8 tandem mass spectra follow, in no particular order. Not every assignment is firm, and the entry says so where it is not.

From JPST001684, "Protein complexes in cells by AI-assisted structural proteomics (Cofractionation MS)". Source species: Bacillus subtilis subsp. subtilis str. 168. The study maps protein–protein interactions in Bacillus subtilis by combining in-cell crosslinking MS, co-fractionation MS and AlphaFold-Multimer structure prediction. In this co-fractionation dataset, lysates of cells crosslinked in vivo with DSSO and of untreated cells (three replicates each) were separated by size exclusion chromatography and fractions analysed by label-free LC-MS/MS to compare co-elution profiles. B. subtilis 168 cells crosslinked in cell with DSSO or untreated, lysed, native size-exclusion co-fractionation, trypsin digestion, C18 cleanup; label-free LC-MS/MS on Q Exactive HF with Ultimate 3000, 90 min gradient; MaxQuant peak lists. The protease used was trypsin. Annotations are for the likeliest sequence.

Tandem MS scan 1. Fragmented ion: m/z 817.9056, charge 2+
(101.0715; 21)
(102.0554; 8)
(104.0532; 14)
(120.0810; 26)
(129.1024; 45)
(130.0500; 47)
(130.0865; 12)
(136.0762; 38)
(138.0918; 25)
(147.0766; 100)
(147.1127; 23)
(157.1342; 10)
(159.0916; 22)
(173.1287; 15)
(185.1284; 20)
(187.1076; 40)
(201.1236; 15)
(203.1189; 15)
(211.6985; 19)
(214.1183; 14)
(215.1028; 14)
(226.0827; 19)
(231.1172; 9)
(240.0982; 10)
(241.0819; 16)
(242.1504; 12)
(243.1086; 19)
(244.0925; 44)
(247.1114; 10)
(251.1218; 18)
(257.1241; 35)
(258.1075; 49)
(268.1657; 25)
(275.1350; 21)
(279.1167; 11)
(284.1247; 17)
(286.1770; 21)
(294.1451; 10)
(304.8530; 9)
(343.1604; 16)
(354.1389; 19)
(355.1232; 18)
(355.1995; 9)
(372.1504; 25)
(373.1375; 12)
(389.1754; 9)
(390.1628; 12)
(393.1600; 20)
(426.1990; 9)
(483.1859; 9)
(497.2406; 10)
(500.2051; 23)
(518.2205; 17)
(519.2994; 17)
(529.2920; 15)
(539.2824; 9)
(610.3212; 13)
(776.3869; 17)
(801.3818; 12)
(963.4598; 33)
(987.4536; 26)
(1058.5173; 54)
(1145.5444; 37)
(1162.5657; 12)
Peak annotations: 147.0766 (y1 +Q) | 275.1350 (y2 +Q) | 390.1628 (y3 +N(deam)) | 518.2205 (y4 +Q) | 185.1284 (b2 +IA) | 286.1770 (b3 +T) | 130.0500 (y1-17) | 257.1241 (y2-18) | 258.1075 (y2-17) | 372.1504 (y3-18) | 373.1375 (y3-17) | 268.1657 (b3-18) | 539.2824 (b6-18) | 610.3212 (b7-18) | 157.1342 (a2) | 244.0925 (GDA internal) | 343.1604 (VGDA internal) | 101.0715 (imm(Q)) | 136.0762 (imm(Y))
Proposed peptide: IATVGDAVNYIQN(deam)QQ
Match confidence: moderate
Alternatives: IATVGDAVNYIQ(deam)NQQ, very weak
The doubt is over which residue is modified.

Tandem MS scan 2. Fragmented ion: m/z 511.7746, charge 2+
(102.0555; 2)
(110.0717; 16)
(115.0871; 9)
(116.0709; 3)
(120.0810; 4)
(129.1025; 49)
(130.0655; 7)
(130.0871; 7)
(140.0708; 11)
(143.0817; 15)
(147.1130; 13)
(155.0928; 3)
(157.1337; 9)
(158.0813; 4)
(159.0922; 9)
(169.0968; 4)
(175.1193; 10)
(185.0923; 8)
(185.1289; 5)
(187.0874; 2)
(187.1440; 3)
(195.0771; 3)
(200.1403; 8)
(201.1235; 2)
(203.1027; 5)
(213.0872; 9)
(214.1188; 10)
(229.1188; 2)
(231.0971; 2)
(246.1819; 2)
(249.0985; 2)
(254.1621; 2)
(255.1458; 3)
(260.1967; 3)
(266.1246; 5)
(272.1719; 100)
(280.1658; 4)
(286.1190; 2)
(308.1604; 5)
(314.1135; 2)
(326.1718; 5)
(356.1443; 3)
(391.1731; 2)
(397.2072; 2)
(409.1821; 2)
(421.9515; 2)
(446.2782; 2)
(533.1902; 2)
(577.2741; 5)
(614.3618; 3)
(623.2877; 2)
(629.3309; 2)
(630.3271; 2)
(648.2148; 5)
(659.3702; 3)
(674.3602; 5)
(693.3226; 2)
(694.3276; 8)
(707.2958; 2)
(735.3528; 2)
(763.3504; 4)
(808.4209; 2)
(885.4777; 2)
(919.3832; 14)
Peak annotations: 147.1130 (y1 +K) | 260.1967 (y2 +L) | 446.2782 (y3 +W) | 614.3618 (y5 +PA) | 885.4777 (y7 +QE(me)) | 266.1246 (b2 +HQ) | 409.1821 (b3 +E(me)) | 577.2741 (b5 +PA) | 763.3504 (b6 +W) | 129.1025 (y1-18) | 130.0871 (y1-17) | 249.0985 (b2-17) | 391.1731 (b3-18) | 735.3528 (a6) | 110.0717 (imm(H)) | 159.0922 (imm(W))
Proposed peptide: HQE(me)PAWLK
Match confidence: moderate

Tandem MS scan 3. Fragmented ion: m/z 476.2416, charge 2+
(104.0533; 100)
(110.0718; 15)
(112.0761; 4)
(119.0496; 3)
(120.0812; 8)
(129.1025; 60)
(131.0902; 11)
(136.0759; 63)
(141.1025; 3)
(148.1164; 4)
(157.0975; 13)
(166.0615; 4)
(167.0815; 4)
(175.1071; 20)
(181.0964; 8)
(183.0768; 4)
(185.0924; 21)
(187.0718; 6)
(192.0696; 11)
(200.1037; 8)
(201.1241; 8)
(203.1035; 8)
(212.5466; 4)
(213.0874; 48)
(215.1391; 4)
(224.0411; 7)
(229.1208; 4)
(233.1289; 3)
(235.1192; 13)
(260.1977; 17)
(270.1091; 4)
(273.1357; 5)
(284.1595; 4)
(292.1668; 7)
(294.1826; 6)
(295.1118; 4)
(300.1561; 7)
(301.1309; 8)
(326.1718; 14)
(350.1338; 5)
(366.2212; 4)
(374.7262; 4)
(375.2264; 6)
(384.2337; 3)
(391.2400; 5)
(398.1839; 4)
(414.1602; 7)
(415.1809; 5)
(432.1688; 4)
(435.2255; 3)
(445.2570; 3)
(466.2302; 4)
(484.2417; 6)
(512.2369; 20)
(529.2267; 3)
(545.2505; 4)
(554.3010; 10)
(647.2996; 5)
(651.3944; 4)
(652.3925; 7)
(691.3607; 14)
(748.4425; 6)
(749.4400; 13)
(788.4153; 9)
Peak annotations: 260.1977 (y2 +LK) | 391.2400 (y3 +M) | 554.3010 (y4 +Y) | 691.3607 (y5 +H) | 788.4153 (y6 +P) | 398.1839 (b3 +YPH) | 129.1025 (y1-18) | 233.1289 (a2) | 432.1688 (HYM internal) | 529.2267 (PHYM internal) | 104.0533 (imm(M)) | 110.0718 (imm(H)) | 136.0759 (imm(Y))
Proposed peptide: YPHYMLK
Match confidence: moderate

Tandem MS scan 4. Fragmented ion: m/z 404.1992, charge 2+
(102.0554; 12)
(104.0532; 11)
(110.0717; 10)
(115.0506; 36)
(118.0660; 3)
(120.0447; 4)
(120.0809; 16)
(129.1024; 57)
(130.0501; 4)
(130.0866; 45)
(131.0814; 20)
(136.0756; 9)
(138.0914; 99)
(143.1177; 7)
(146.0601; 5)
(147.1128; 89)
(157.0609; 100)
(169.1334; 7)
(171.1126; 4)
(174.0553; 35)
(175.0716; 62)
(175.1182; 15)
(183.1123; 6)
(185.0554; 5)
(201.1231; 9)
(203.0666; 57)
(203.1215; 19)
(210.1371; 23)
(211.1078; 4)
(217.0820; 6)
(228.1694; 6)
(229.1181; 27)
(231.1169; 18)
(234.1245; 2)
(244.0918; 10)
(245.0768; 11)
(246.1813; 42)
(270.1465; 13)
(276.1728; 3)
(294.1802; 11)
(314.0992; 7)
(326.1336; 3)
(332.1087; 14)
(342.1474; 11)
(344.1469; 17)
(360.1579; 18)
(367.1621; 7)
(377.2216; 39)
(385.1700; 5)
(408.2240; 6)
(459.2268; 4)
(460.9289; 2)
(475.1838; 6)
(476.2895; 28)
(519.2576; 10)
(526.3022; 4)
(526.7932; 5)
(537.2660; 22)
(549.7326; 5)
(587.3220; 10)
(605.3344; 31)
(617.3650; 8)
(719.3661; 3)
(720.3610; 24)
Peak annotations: 147.1128 (y1 +K) | 246.1813 (y2 +V) | 377.2216 (y3 +M) | 476.2895 (y4 +V) | 605.3344 (y5 +E) | 720.3610 (y6 +N(deam)) | 203.0666 (b2 +SN(deam)) | 332.1087 (b3 +E) | 129.1024 (y1-18) | 130.0866 (y1-17) | 228.1694 (y2-18) | 587.3220 (y5-18) | 185.0554 (b2-18) | 314.0992 (b3-18) | 175.0716 (a2) | 326.1336 (N(deam)EV-18 internal) | 342.1474 (EVM-18 internal) | 344.1469 (N(deam)EV internal) | 360.1579 (EVM internal) | 459.2268 (EVMV internal) | 475.1838 (N(deam)EVM internal) | 102.0554 (imm(E)) | 104.0532 (imm(M))
Proposed peptide: SN(deam)EVMVK
Match confidence: very strong
Precursor error: -0.7 ppm

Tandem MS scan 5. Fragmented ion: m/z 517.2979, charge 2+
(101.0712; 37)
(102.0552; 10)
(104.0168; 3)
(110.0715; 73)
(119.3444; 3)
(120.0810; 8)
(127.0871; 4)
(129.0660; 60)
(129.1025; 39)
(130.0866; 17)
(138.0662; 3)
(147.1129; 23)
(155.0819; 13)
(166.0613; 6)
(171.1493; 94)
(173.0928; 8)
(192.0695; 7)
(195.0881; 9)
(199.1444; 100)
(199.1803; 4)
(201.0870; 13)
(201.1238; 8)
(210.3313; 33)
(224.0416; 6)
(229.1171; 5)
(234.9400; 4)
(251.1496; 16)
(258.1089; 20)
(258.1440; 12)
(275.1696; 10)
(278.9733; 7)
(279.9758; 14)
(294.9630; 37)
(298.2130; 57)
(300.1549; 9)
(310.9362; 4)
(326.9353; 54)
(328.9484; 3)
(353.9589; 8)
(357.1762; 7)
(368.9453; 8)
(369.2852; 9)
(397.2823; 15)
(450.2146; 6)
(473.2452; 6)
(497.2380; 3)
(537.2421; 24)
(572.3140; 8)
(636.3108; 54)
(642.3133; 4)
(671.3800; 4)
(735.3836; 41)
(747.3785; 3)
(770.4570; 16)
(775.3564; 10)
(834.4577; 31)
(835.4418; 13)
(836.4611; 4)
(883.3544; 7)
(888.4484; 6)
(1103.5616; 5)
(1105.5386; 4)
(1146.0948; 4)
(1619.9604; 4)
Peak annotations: 450.2146 (y4) | 537.2421 (y5 +S) | 636.3108 (y6 +V) | 735.3836 (y7 +V) | 834.4577 (y8 +V) | 199.1444 (b2 +VV) | 298.2130 (b3 +V) | 397.2823 (b4 +V) | 473.2452 (y5-64) | 572.3140 (y6-64) | 671.3800 (y7-64) | 770.4570 (y8-64) | 171.1493 (a2) | 369.2852 (a4) | 258.1440 (VSA internal)
Proposed peptide: VVVVVSAM(ox)GR as its M+1 isotope
Match confidence: very strong

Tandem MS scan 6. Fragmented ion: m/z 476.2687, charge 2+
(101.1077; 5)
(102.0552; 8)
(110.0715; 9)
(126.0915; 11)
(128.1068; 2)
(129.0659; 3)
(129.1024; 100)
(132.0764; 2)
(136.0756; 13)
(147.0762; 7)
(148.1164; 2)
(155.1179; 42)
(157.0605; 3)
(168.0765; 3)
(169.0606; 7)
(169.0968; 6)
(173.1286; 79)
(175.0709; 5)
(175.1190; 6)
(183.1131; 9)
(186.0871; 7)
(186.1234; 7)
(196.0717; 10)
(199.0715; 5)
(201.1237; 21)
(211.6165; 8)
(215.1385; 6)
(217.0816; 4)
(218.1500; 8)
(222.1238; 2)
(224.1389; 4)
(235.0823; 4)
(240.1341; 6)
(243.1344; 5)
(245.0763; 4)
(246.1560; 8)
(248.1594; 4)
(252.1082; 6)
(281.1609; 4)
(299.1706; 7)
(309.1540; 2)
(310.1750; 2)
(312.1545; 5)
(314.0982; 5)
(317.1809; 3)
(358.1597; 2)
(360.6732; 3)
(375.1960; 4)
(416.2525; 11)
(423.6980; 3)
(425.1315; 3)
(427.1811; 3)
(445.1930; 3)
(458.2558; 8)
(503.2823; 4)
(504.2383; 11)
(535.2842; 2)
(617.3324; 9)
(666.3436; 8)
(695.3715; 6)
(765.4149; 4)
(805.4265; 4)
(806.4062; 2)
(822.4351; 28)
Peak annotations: 218.1500 (y2 +AK) | 416.2525 (y4 +PT) | 503.2823 (y5 +S) | 666.3436 (y6 +Y) | 765.4149 (y7 +V) | 822.4351 (y8 +G) | 186.1234 (b2 +KG) | 535.2842 (b5 +VYS) | 129.1024 (y1-18) | 201.1237 (y2-17) | 169.0968 (b2-17) | 101.1077 (a1) | 136.0756 (imm(Y))
Proposed peptide: KGVYSPTAK as its M+1 isotope
Match confidence: very strong

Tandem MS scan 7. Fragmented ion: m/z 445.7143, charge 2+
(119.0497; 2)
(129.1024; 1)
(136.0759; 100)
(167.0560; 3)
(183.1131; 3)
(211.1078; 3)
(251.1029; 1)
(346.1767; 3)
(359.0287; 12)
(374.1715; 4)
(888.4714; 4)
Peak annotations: no ion series assigned
Proposed peptide: no peptide assigned

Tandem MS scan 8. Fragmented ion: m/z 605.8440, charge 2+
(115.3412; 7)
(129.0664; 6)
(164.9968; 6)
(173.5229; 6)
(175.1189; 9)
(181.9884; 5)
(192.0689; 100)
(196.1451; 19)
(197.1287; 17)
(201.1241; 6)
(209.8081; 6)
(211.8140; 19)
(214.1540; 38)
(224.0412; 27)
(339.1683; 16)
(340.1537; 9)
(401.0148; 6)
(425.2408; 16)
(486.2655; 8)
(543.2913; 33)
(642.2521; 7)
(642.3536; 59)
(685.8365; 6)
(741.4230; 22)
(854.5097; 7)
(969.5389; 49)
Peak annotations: 175.1189 (y1 +R) | 486.2655 (y4 +PE(me)A) | 543.2913 (y5 +G) | 642.3536 (y6 +V) | 741.4230 (y7 +V) | 854.5097 (y8 +L) | 969.5389 (y9 +D) | 339.1683 (b3-18) | 340.1537 (b3-17) | 214.1540 (a2)
Proposed peptide: QIDLVVGPE(me)AR
Match confidence: strong
Precursor error: +1.4 ppm